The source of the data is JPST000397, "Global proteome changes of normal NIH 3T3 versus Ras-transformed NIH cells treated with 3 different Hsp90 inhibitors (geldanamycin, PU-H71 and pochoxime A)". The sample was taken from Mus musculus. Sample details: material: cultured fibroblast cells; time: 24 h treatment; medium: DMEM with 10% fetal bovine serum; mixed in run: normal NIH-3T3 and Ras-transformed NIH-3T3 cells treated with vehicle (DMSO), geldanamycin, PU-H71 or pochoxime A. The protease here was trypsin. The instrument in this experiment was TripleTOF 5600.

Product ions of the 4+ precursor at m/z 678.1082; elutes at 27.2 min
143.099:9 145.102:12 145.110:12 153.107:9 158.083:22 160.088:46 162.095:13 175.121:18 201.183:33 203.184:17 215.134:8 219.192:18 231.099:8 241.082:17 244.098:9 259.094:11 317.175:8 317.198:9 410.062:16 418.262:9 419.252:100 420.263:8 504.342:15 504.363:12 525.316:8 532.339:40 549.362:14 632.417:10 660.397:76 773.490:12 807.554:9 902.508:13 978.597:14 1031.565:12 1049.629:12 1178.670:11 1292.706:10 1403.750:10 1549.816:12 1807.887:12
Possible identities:
#1 (itraq8)-NLQLEEEEQNEAELK(itraq8)ER, 0.99
Intensity explained: 58%; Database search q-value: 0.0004; Source protein: NEDD8 ultimate buster 1 (Nub1, P54729); Precursor neutral mass: 2708.404 Da; Residues the ladder does not order: E8-Q9, E13-E16
Peak identities: {"y1": 175.121, "int(EE-CO)": 231.099, "int(EE-H2O)": 241.082, "int(EE)": 259.094, "b1": 419.252, "a2": 504.342, "y6^2": 525.316, "b2": 532.339, "b3": 660.397, "b4": 773.490, "b5": 902.508, "y5": 978.597, "b6": 1031.565, "y6": 1049.629, "y7": 1178.670, "y8": 1292.706, "y9-NH3": 1403.750, "y10": 1549.816, "y12": 1807.887}